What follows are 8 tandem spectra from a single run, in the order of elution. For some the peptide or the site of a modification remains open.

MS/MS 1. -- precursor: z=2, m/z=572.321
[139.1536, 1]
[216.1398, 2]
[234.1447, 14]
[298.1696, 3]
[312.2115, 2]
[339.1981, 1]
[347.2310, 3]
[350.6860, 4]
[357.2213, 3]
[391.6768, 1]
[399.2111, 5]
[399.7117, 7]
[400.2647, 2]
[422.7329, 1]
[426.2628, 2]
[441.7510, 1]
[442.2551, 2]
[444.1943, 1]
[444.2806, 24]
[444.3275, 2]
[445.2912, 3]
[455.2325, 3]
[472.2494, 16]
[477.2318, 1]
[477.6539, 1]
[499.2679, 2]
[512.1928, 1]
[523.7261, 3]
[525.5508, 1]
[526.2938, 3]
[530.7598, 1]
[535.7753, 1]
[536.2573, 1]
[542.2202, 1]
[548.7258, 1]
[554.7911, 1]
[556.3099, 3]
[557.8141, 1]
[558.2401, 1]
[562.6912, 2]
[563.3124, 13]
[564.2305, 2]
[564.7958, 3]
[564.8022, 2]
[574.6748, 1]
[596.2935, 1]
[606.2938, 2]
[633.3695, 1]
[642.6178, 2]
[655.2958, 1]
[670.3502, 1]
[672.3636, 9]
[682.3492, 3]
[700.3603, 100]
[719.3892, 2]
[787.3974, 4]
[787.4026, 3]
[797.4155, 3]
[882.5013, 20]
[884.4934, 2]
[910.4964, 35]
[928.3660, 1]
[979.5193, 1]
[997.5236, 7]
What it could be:
1) NEKNTLPLSK [likely, 75%]
Peak labels:
y2	234.1447
y3	347.2310
b6²⁺	350.6860
b7²⁺	399.2111
y4	444.2806
b9²⁺	499.2679
prec-H2O²⁺	563.3124
a6	672.3636
b6-H2O	682.3492
b6	700.3603
b7	797.4155
a8	882.5013
b8	910.4964
b9-H2O	979.5193
b9	997.5236

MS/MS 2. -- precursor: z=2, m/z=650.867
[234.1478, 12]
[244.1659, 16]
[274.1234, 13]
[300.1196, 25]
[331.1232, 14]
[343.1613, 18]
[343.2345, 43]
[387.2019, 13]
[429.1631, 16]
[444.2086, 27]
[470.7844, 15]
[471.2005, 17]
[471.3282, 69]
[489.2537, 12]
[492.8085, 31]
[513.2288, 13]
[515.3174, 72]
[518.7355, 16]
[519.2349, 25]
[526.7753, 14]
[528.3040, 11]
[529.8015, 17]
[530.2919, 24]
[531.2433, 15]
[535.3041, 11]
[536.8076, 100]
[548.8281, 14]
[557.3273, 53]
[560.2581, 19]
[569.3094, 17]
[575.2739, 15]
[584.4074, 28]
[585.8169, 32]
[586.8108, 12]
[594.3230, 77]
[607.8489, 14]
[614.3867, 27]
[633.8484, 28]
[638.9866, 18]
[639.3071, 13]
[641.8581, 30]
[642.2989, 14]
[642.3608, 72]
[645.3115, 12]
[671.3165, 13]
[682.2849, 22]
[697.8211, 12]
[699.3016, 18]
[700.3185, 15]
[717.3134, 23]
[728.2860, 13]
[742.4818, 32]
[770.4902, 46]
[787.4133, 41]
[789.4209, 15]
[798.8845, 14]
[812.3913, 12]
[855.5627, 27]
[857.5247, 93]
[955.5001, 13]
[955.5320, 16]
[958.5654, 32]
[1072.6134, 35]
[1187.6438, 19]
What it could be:
1) IDNTSWIKPVK [confident, 99%]
Formula: C60H97N15O17; Monoisotopic mass: 1299.7187 Da; Residues whose order the peaks leave open: P9-K11
Peak labels:
int. DNT	331.1232
b3	343.1613
y3	343.2345
int. SWI	387.2019
b4	444.2086
y8-H2O²⁺	470.7844
y4	471.3282
b5-H2O	513.2288
y9-NH3²⁺	528.3040
b5	531.2433
y9²⁺	536.8076
y5	584.4074
y10-NH3²⁺	585.8169
y10²⁺	594.3230
prec-H2O²⁺	641.8581
prec-NH3²⁺	642.3608
b6-H2O	699.3016
b6	717.3134
y6	770.4902
b7-H2O	812.3913
y7	857.5247
y8	958.5654
y9	1072.6134
y10	1187.6438

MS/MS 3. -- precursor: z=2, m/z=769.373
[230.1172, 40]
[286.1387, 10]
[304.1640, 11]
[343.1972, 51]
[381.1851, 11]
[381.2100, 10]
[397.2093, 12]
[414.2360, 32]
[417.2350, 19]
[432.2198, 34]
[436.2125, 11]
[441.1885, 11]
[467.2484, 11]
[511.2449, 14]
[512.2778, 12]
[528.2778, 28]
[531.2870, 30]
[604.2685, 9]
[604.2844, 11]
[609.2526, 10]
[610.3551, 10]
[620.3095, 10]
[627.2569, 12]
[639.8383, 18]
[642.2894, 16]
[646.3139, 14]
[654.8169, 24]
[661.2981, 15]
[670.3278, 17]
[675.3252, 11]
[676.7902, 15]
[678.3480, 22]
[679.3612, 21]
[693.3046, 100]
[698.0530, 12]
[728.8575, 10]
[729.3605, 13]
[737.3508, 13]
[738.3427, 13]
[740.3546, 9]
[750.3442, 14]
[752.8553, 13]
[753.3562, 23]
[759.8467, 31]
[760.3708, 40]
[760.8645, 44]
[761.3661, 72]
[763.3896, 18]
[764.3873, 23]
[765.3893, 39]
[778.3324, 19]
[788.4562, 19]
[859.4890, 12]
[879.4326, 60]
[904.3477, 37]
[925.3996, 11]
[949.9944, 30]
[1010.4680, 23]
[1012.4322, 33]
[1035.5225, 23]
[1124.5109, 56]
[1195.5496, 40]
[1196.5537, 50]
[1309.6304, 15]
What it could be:
1) TQIANMNSFVQER [confident, 99%]
Formula: C64H104N20O22S; Monoisotopic mass: 1536.7355 Da; Residues whose order the peaks leave open: T1-Q2, E12-R13
Peak labels:
b2	230.1172
y2	304.1640
b3	343.1972
b4-NH3	397.2093
b4	414.2360
y3	432.2198
b5-NH3	511.2449
b5	528.2778
y4	531.2870
b6-NH3	642.2894
y11-NH3²⁺	646.3139
y11²⁺	654.8169
y5	678.3480
prec-H2O²⁺	760.3708
prec-NH3²⁺	760.8645
prec-NH3²⁺ iso1	761.3661
y6	765.3893
y7	879.4326
y8	1010.4680
y9	1124.5109
y10	1195.5496
y10 iso1	1196.5537

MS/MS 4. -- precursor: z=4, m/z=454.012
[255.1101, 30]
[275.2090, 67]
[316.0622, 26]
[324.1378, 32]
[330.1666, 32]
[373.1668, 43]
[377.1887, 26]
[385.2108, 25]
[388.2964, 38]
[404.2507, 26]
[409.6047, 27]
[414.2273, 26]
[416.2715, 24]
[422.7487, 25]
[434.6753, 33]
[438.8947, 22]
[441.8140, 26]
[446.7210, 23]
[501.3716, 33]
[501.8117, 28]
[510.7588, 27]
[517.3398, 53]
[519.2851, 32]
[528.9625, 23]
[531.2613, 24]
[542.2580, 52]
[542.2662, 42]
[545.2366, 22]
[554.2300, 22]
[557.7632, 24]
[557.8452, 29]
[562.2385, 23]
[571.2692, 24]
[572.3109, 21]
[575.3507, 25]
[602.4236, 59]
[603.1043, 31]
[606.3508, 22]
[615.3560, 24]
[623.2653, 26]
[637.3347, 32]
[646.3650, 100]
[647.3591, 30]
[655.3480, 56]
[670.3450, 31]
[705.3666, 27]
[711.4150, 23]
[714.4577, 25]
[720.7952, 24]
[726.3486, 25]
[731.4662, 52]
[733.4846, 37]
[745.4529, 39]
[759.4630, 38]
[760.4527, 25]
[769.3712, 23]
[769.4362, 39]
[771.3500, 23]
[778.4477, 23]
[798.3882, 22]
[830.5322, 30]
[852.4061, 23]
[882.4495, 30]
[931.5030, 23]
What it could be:
1) IVKEDPEATVETIIKK [confident, 99%]
Formula: C81H141N19O27; Monoisotopic mass: 1812.0244 Da; Residues whose order the peaks leave open: I1-E7
Peak labels:
y2	275.2090
y3	388.2964
y4	501.3716
y9²⁺	501.8117
y5	602.4236
y11-NH3²⁺	606.3508
y6	731.4662
y7	830.5322
b8	882.4495

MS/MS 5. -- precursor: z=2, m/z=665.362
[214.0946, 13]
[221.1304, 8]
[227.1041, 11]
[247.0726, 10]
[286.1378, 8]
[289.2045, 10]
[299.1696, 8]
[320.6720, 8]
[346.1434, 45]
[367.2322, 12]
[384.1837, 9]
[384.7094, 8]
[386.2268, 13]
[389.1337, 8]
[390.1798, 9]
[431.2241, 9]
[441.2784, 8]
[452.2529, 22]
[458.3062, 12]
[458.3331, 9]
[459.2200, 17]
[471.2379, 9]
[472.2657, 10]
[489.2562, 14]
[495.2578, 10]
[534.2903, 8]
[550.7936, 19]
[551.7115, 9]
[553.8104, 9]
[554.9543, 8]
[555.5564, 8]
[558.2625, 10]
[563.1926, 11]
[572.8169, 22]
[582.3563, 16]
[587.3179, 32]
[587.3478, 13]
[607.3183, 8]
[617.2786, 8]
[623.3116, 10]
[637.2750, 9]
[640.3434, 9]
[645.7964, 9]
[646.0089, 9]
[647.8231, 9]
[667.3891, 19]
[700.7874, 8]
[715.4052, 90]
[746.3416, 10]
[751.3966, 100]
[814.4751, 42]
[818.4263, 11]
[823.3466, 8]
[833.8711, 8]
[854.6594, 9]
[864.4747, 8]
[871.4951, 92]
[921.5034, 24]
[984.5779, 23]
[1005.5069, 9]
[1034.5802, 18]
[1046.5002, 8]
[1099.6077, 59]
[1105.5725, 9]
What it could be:
1) VMDLGVQEGIIR [probable, 90%]
2) VMDLGVQEGLLR [unlikely, 5%]
Formula: C57H100N16O18S; Monoisotopic mass: 1328.7122 Da; Residues whose order the peaks leave open: V1-M2, G9-R12
Peak labels, taking the likeliest candidate:
int. DLG	286.1378
b3	346.1434
y4-NH3	441.2784
y4	458.3062
b4	459.2200
y5	587.3478
y11-NH3²⁺	607.3183
y6	715.4052
y7	814.4751
y8	871.4951
y9	984.5779
y10	1099.6077

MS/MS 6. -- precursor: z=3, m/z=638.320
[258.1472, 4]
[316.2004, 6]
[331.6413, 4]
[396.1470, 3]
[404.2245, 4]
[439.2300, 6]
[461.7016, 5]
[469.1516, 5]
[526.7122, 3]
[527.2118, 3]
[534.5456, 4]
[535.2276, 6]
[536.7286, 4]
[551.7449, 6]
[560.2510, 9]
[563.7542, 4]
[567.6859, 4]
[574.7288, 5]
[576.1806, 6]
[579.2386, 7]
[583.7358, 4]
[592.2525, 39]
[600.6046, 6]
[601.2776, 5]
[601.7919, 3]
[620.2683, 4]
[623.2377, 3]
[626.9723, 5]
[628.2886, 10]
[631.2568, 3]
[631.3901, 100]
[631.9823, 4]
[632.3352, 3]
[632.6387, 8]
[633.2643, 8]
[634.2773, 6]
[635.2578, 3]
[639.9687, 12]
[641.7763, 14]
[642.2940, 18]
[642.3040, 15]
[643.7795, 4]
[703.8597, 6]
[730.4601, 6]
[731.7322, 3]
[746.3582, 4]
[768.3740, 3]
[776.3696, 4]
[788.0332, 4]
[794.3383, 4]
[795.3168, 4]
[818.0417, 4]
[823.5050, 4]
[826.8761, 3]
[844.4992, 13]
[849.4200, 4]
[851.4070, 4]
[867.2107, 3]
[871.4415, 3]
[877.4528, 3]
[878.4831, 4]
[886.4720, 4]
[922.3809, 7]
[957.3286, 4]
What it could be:
1) M[+15.9949]RQM[+15.9949]TGGQFNVPIVFR [probable, 90%]
Formula: C83H133N25O23S2; Monoisotopic mass: 1911.9448 Da; Residues whose order the peaks leave open: M1-M4, T5-G7, P12-R16
Peak labels:
y5²⁺	316.2004
b5-H2O²⁺	331.6413
y3-NH3	404.2245
b8²⁺	461.7016
b9-NH3²⁺	526.7122
b9-NH3²⁺ iso1	527.2118
b9²⁺	535.2276
b4	579.2386
b10-NH3²⁺	583.7358
b10²⁺	592.2525
y5	631.3901
prec-NH3³⁺	632.6387
b11-NH3²⁺	633.2643
b11²⁺	641.7763
y6	730.4601
b7	794.3383
y7	844.4992
b8	922.3809

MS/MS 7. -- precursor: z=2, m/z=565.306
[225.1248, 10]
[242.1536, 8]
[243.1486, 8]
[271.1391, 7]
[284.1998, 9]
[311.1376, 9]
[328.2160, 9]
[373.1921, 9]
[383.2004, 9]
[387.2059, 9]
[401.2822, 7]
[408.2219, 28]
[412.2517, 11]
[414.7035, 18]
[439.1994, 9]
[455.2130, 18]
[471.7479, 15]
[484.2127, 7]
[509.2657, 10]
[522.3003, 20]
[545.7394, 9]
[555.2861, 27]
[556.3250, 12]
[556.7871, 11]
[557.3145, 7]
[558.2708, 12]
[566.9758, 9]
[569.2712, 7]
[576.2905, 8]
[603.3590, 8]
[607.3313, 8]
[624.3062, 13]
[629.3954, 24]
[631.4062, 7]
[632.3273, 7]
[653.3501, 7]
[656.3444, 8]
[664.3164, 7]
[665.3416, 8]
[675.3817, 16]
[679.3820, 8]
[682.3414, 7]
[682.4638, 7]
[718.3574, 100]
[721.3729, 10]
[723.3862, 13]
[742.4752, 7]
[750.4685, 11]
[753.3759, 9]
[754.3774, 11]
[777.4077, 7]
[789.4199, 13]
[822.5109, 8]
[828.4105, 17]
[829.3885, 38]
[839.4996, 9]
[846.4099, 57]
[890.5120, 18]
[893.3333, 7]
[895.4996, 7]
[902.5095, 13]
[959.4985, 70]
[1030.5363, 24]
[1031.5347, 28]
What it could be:
1) VALQYFFNK [confident, 99%]
Formula: C56H80N12O13; Monoisotopic mass: 1128.5968 Da; Residues whose order the peaks leave open: F7-K9
Peak labels:
b3	284.1998
int. YF	311.1376
y3	408.2219
b4	412.2517
int. QYF	439.1994
y7-NH3²⁺	471.7479
y4	555.2861
prec-NH3²⁺	556.7871
b5-H2O	557.3145
y5	718.3574
y6-NH3	829.3885
y6	846.4099
y7	959.4985
y8	1030.5363
y8 iso1	1031.5347

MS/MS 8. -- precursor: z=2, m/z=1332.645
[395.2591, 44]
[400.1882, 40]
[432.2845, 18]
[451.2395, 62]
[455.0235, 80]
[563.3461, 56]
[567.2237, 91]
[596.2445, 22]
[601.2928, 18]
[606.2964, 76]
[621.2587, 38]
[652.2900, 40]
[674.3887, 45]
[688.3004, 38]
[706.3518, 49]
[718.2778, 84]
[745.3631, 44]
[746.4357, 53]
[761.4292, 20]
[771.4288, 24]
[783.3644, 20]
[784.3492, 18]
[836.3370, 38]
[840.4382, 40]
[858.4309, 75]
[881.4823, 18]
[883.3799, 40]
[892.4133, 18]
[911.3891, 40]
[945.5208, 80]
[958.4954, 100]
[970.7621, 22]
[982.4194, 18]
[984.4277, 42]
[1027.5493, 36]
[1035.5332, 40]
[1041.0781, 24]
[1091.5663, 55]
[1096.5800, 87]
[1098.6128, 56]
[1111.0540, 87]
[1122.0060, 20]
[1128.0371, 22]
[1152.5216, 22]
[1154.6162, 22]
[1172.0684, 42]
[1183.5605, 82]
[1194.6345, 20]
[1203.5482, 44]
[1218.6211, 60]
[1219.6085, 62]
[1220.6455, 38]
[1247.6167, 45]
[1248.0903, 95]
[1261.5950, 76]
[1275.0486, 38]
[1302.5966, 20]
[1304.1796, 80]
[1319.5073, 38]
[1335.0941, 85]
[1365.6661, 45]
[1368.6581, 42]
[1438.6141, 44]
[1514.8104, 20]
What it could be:
1) VAEFFGMEAGLFFPSGTMANQTAIK [probable, 90%]
Formula: C122H182N28O35S2; Monoisotopic mass: 2663.2764 Da; Residues whose order the peaks leave open: V1-A2, E3-E8, G10-L11, P14-A19, N20-Q21, T22-K25
Peak labels:
y4	432.2845
y12-NH3²⁺	601.2928
y6	674.3887
b8	911.3891
b9	982.4194
b11	1152.5216
y12	1218.6211
y23²⁺	1247.6167
y13	1365.6661

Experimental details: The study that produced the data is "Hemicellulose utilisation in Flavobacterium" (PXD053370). Organism(s): Flavobacterium sp. F52. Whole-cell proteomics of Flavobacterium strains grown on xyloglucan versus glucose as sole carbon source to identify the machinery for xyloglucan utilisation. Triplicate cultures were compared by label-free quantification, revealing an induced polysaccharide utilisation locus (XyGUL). The sample: material: whole cells; medium: minimal A medium with glucose. Protease used: trypsin. MS used: Orbitrap Fusion.